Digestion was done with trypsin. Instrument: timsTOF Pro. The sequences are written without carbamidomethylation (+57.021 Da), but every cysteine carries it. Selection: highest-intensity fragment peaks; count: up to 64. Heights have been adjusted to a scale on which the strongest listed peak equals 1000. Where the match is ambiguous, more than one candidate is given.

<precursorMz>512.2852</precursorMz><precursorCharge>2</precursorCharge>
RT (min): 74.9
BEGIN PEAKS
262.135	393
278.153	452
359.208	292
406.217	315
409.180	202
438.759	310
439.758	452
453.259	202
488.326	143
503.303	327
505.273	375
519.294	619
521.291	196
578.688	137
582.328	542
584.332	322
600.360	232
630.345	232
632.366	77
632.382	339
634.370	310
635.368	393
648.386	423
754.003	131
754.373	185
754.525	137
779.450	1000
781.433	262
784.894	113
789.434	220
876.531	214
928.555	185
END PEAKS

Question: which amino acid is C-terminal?
K, that is, lysine.

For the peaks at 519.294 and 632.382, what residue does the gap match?
The residue mass of leucine or isoleucine (L/I) is 113.084, which matches the gap of 113.088.

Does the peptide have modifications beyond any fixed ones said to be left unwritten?
No, there is none to report.

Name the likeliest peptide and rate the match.
FPFIIQMK, probability 99%

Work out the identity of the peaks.
y2 278.153, y3 406.217, y7++ 438.759, b4 505.273, y4 519.294, b5-H2O 600.360, y5 632.382, y6 779.450